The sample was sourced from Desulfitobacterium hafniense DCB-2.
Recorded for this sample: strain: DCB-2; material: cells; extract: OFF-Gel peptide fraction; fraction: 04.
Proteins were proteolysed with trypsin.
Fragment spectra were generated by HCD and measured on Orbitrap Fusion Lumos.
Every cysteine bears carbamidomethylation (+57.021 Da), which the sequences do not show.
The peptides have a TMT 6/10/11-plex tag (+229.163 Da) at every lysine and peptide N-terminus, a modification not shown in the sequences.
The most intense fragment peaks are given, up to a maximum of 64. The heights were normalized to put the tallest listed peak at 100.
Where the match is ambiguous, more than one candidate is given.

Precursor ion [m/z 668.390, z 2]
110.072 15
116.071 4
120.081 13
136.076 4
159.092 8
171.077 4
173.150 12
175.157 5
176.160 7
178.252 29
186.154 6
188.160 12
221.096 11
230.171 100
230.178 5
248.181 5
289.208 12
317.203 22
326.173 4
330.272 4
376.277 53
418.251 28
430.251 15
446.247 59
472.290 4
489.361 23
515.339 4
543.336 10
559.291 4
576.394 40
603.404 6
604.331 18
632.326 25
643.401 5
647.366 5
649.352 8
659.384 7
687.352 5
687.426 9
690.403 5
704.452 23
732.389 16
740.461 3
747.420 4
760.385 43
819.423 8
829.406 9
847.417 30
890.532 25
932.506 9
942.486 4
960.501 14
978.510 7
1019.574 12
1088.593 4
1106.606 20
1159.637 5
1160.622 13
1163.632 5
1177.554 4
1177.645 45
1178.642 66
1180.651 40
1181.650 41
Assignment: SEWQSLK
Conf.: almost certain
Chemical formula: C55[13C]8H100N12[15N]2O17 | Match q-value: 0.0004 | Source protein: Methyl-accepting chemotaxis sensory transducer (Dhaf_0283, B8G0T2) | Taxon: Desulfitobacterium hafniense | Neutral mass: 1334.765 Da | Order not shown by the fragments: none
Peak identities:
- tag ion, 230.171
- b2, 446.247
- y1, 376.277
- b4, 760.385
- y3, 576.394
- b5, 847.417
- a2, 418.251
- b3, 632.326
- y5, 890.532
- y4, 704.452
- y2, 489.361
- b1, 317.203
- a3, 604.331
- a4, 732.389
- b6, 960.501
- y6, 1019.574
- a1, 289.208
- b5-H2O, 829.406
- y4-NH3, 687.426
- a6, 932.506
- a5, 819.423
- imm. W, 159.092
- p-H2O 2+, 659.384
- b6-H2O, 942.486